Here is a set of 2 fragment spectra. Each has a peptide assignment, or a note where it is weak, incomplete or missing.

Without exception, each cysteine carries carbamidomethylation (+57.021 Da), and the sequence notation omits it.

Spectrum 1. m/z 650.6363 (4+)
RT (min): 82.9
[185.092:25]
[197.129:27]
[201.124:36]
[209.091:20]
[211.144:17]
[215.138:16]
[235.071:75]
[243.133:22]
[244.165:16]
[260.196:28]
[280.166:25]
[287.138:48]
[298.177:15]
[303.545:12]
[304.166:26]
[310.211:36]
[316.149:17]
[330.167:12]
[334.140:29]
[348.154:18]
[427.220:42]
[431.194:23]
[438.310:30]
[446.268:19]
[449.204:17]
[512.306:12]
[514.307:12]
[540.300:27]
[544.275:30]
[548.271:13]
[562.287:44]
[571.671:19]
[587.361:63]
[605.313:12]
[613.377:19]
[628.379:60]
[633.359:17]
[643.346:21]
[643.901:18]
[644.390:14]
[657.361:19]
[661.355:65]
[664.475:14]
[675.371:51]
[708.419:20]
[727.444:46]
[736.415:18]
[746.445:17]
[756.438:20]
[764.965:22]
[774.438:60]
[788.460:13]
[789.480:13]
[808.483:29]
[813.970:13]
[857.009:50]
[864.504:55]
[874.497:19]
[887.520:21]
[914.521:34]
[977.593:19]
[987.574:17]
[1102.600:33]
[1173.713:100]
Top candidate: VPSYTLILPSLELPVLHVPRN[+0.9840]LK
Conf.: 0.75
Also possible: VPSYTLILPSLELPVLHVPR[+0.9840]NLK - 0.20
The doubt is over which residue is modified.
Labelled peaks for the first candidate: internal PS (185.092) | b2+ (197.129) | internal SL (201.124) | internal LP (211.144) | internal TL (215.138) | internal LE (243.133) | y2+ (260.196) | internal LPS-H2O (280.166) | internal LPS (298.177) | internal LPV (310.211) | internal SLE (330.167) | internal PSY (348.154) | internal PSLE (427.220) | internal PSYT (449.204) | internal PSLEL (540.300) | b5+ (548.271) | internal PSYTL (562.287) | y15+++ (571.671) | y10++ (587.361) | y5+ (628.379) | a6+ (633.359) | b6-H2O+ (643.346) | y11++ (643.901) | b6+ (661.355) | internal PSYTLI (675.371) | y12++ (708.419) | y6+ (727.444) | a7+ (746.445) | b7-H2O+ (756.438) | y13++ (764.965) | b7+ (774.438) | y14++ (808.483) | y15++ (857.009) | y7+ (864.504) | b8+ (887.520) | y8+ (977.593) | y10+ (1173.713)

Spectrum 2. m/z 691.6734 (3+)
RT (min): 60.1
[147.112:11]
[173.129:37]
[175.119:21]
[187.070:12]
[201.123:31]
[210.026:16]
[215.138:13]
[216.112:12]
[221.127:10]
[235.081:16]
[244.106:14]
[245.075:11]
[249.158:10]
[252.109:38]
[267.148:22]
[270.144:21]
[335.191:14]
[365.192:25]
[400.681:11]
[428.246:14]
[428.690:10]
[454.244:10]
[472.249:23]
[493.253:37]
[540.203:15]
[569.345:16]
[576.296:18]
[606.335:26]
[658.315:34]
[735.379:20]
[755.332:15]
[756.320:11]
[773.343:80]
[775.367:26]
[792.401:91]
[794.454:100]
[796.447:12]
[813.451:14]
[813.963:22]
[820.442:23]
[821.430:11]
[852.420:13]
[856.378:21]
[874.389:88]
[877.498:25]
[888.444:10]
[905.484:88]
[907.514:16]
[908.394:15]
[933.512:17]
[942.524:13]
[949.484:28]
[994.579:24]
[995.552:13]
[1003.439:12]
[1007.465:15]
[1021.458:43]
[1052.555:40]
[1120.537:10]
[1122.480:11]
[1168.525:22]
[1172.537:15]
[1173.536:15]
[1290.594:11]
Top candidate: NHLQLEGLFFTN[+0.9840]GEHTSK
Conf.: 0.99
Mass error: +1.0 ppm
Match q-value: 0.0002
Labelled peaks: y1+ (147.112) | internal EG (187.070) | b2-NH3+ (235.081) | b2+ (252.109) | y3+ (335.191) | b3+ (365.192) | y8-H2O++ (428.690) | y4-H2O+ (454.244) | y4+ (472.249) | b4+ (493.253) | b5+ (606.335) | y6+ (658.315) | b6+ (735.379) | y7-H2O+ (755.332) | y7-NH3+ (756.320) | y7+ (773.343) | b7-NH3+ (775.367) | b7+ (792.401) | y8-H2O+ (856.378) | y8+ (874.389) | b8+ (905.484) | y9-H2O+ (1003.439) | y9+ (1021.458) | b9+ (1052.555) | y10+ (1168.525)

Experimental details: Sample source (organism): Homo sapiens. Human aortic valve leaflets from heart transplant donors (controls) and from patients with calcific aortic valve disease, the latter split into noncalcified and calcified regions, were profiled by extracellular matrix proteomics to study hyalectan remodelling. This dataset holds the guanidine hydrochloride (core matrisome) extracts. Protease for the digest: trypsin. MS2 spectra: HCD, acquired on Q Exactive HF.